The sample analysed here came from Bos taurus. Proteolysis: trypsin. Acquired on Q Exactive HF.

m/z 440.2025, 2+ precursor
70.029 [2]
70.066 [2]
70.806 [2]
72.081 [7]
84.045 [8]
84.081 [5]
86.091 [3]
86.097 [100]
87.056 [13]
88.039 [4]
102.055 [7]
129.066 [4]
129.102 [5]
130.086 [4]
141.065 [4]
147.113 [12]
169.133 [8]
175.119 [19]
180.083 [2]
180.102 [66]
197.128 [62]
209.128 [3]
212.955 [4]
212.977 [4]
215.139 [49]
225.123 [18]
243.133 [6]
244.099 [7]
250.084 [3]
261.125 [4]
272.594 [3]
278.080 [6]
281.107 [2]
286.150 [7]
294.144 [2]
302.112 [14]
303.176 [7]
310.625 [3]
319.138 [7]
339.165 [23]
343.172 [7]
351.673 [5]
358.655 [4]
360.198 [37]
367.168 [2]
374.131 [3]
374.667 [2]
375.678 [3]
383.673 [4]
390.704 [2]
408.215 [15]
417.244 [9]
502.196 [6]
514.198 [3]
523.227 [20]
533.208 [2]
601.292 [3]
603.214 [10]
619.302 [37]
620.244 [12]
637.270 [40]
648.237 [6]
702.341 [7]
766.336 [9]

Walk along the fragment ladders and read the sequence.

The neutral mass calculated from the precursor m/z 440.2025 and charge 2+ is 878.390 Da.

y ladder as read from the C-terminus, with water plus a proton (19.018) as the base:
y1 175.119: +156.101 = R
y2 303.176: +128.057 = Q
y3 360.198: +57.022 = G
y4 523.227: +163.029 = M(+31.99)
y5 637.270: +114.043 = N
The whole peptide (MH+) lies 242.13 above the last y ion, matching a gap consistent with E + L/I, or K + N

From these steps alone: (242.13 Da)NM(+31.99)GQR.

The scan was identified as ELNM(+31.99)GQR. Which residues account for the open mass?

EL accounts for the 242.13 gap (calc. 242.127).
Its calculated mass is 878.392 Da, and the precursor gives 878.390.

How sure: 90%
Ion assignments:
ion	m/z
immonium L/I	86.097
a2	215.139
y5	637.270
y3	360.198
b3-H2O	339.165
y4	523.227
y1	175.119
b2-H2O	225.123
immonium N	87.056
y5-NH3	620.244
immonium E-H2O	84.045
y2	303.176
y5²⁺	319.138
y3-NH3	343.172
y2-NH3	286.150
a1	102.055
b2	243.133
b4-H2O	502.196
internal NM(+31.99)	278.080
y5-NH3²⁺	310.625
y6²⁺	375.678
internal NM(+31.99)-CO	250.084
y6-NH3²⁺	367.168